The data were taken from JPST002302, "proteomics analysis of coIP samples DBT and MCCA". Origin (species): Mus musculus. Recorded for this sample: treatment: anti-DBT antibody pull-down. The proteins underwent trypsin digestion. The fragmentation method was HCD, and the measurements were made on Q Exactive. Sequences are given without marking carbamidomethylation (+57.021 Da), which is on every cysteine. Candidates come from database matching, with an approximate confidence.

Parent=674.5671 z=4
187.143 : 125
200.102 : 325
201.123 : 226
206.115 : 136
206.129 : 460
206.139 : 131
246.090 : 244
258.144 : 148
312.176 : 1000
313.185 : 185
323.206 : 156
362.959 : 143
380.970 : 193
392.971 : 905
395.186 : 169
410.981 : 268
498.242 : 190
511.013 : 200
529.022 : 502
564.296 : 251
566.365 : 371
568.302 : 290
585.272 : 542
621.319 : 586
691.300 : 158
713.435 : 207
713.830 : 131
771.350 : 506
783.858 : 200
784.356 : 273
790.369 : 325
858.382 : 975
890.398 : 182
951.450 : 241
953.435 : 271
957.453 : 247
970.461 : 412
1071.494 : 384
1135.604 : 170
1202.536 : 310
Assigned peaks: 312.176 [y(2)+], 498.242 [y(4)+], 585.272 [y(5)+], 771.350 [y(6)+], 858.382 [y(7)+], 957.453 [y(8)+], 1071.494 [y(9)+], 1202.536 [y(10)+], 691.300 [b(6)+], 790.369 [b(7)+], 953.435 [b(8)+], 713.830 [y(12)-NH3++], 313.185 [int AQI]
ID: FDQKGDVYK(+100.02)AQIMNVSWSADHR
Estimated probability: 85%
Competing matches: none of these (15%)
Calculated mass: 2694.2496 Da
Precursor error: -3.8 ppm
Matched intensity: 41%
Backbone bonds with an ion: 11 of 21
From protein: Lipoamide acyltransferase component of branched-chain alpha-keto acid dehydrogenase complex, mitochondrial (Dbt, P53395)
Location: 432-453
Observed mass: 2694.239 Da
Residues whose order the peaks leave open: F1-D6, K9-I12, A19-D20, H21-R22